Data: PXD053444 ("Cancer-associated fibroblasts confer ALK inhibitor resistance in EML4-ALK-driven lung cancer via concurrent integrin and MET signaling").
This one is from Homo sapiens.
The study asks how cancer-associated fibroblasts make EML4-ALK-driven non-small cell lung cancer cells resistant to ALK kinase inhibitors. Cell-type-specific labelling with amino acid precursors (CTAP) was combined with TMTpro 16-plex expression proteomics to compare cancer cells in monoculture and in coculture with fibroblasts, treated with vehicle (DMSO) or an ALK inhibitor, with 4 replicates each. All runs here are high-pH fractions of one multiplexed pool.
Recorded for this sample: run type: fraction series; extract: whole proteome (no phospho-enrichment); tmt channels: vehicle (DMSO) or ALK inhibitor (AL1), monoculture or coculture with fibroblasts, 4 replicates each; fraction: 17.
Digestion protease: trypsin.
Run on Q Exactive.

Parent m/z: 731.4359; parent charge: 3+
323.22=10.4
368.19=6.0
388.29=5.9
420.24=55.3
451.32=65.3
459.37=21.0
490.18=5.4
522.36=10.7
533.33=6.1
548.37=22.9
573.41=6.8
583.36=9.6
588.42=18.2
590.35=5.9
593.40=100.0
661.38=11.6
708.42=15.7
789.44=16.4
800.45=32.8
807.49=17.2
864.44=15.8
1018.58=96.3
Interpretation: [TMTpro]-DLGAQLDRLVVDAAK[TMTpro] (almost certain)
Calculated mass: 2191.2822 Da
Error: +1.7 ppm
Bonds covered: 10 of 14
Source protein: Arf-GAP with coiled-coil, ANK repeat and PH domain-containing protein 2 (ACAP2, Q15057)
Observed mass: 2191.286 Da
Matched peaks: 420.24 (b1), 451.32 (y1), 522.36 (y2), 533.33 (b2), 590.35 (b3), 593.40 (y3), 661.38 (b4), 708.42 (y4), 789.44 (b5), 800.45 (b12 2+), 807.49 (y5)